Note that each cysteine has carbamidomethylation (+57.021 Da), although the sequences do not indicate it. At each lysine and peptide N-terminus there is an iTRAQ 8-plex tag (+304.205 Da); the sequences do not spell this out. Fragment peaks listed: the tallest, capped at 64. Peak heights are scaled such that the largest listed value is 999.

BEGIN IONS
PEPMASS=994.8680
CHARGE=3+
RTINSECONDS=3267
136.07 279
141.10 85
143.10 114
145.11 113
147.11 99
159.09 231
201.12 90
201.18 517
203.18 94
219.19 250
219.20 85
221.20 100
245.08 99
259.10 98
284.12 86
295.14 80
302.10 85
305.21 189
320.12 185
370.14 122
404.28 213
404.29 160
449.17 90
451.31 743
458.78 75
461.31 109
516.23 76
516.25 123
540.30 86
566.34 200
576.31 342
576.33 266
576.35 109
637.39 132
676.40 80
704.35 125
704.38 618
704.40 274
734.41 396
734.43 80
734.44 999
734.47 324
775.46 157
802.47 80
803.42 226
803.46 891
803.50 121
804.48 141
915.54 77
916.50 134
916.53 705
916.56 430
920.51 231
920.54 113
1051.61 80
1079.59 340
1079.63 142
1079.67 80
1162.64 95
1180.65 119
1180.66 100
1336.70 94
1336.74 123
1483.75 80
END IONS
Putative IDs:
1. VGDQVLYTSSFFGDELWPADK 99%
Calculated mass: 2981.5272 Da
Error: +18.4 ppm
Bond coverage: 14 of 20
Neutral mass: 2981.582 Da
Interpreted peaks: imm. Y (136.07) | imm. W (159.09) | DE internal (245.08) | PAD internal (284.12) | FF internal (295.14) | GDE internal (302.10) | whole tag (305.21) | FGD internal (320.12) | b1 (404.28) | FGDE internal (449.17) | y1 (451.31) | b2 (461.31) | y2 (566.34) | b3 (576.33) | y3 (637.39) | b4 (704.38) | y4 (734.44) | a5 (775.46) | b5 (803.46) | b6 (916.53) | y5 (920.51) | b7 (1079.59) | y7 (1162.64) | b8 (1180.65) | b10-H2O (1336.70) | b11-H2O (1483.75)

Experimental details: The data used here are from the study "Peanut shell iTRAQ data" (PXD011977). The sample comes from Arachis hypogaea. Recorded for this sample: run type: fraction series; material: shell; extract: high-pH reversed-phase peptide fraction; itraq channels: mixed treatment conditions. The sample was digested using trypsin. Instrument | TripleTOF 5600.